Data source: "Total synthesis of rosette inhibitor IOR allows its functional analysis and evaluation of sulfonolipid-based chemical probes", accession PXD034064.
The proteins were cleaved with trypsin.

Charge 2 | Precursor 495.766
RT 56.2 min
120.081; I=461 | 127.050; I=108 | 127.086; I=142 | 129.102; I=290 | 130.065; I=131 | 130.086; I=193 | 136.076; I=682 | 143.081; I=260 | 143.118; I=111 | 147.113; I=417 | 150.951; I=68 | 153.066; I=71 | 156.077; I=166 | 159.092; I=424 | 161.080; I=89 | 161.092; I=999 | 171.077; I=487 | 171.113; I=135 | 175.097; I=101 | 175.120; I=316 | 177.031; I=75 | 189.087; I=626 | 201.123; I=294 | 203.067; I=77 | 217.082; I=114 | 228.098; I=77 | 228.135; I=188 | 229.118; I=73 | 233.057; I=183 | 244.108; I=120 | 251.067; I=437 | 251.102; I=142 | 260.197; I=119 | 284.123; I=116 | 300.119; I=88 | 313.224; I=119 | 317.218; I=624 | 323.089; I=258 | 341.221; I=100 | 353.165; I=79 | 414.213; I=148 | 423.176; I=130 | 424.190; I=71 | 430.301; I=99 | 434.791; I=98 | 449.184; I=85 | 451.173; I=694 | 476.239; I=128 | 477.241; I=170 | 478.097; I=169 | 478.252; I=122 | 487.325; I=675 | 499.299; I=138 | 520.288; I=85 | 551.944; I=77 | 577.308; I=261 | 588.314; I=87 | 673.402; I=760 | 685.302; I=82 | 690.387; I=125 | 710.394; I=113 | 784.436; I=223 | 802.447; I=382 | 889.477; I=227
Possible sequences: {"TSEWGLGLK": "99%"}
Molecular formula: C45H71N11O14
Matched intensity: 51%
Bonds covered: 8 of 8
Protein match: chorismate mutase (GCM10007049_37640, A0A918UXU2)
Position in protein: 7-15
Organism: Echinicola pacifica
Neutral mass: 989.517 Da
Peak assignments:
y1: 147.113
y2: 260.197
y3: 317.218
y4: 430.301
y5: 487.325
y6: 673.402
y7: 802.447
y8: 889.477
b2: 189.087
y1-H2O: 129.102
y1-NH3: 130.086
y7-H2O: 784.436
b2-H2O: 171.077
b3-H2O: 300.119
a2: 161.092
int GL-CO: 143.118
int GL: 171.113
int SE: 217.082
int GLG: 228.135
int WG: 244.108
int GLGL: 341.221
int WGLG: 414.213
Imm-W: 159.092